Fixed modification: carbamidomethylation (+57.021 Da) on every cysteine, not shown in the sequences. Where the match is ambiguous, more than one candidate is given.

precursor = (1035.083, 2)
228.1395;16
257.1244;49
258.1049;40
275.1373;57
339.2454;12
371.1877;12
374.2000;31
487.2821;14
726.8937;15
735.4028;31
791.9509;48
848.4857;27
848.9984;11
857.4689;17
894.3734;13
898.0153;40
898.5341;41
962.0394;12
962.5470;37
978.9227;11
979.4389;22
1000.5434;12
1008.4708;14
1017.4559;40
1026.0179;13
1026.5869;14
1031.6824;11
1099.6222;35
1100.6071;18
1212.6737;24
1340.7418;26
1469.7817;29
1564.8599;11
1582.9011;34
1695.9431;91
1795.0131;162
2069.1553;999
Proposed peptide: KPIPSIYSNVIQELLVQQ (99%)
PTMs: none | Chemical formula: C95H157N23O28 | Calculated monoisotopic mass: 2068.1568 Da | Explained intensity: 87% | Neutral mass: 2068.151 Da | Cleavage: one end was not made by the enzyme | Residues the ladder does not order: K1-I3, P4-N9
Assignments: 257.1244 y2-H2O | 258.1049 y2-NH3 | 275.1373 y2 | 339.2454 b3 | 371.1877 int IQE | 374.2000 y3 | 487.2821 y4 | 726.8937 b13-NH3++ | 735.4028 b13++ | 791.9509 b14++ | 848.4857 b15++ | 857.4689 y7 | 898.0153 b16++ | 962.0394 b17++ | 1000.5434 b9 | 1026.5869 parent-NH3++ | 1099.6222 b10 | 1340.7418 b12 | 1469.7817 b13 | 1564.8599 b14-H2O | 1582.9011 b14 | 1695.9431 b15 | 1795.0131 b16 | 2069.1553 parent

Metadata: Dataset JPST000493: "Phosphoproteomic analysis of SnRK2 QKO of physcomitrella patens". Sample conditions: organism: Physcomitrella patens. Enzymatic digestion was performed using trypsin. The experiment used TripleTOF 5600 as its mass spectrometer.